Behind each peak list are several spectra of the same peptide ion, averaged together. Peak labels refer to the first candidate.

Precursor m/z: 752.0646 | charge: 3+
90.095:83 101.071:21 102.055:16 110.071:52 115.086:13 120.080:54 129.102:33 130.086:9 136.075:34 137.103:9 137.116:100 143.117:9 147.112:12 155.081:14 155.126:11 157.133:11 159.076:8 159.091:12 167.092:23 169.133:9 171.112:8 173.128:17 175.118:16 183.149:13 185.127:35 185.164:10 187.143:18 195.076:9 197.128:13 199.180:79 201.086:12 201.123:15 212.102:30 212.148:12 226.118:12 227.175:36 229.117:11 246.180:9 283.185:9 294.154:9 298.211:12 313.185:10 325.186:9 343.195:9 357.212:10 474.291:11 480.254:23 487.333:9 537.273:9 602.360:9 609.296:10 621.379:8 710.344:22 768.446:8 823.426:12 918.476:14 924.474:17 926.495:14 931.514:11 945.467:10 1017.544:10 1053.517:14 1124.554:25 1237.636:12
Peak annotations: 185.127 is y1+, 343.195 is y3+, 480.254 is y4+, 609.296 is y5+, 710.344 is y6+, 823.426 is y7+, 924.474 is y8+, 1053.517 is y9+, 1124.554 is y10+, 1237.636 is y11+, 537.273 is b5+, 918.476 is b9+, 1017.544 is b10+, 325.186 is y3-H2O+, 102.055 is imm(E), 110.071 is imm(H)
Ranking:
1. VK(+8.01)EGDPNLGVIAETLTEHGTR(+10.01) [99%]
Modified residues: a heavy SILAC label on K2 and a heavy SILAC label on R21; Molecular formula: C83[13C]12H158N22[15N]6O34; Calculated mass: 2253.1720 Da; Matched intensity: 24%; Backbone bonds with an ion: 12 of 20; Source protein: Glutathione synthetase (gshB, P04425); Residues: 173-193; Protein's organism: Escherichia coli

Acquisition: The biological source of the sample is Escherichia coli. The experiment used HCD for fragmentation.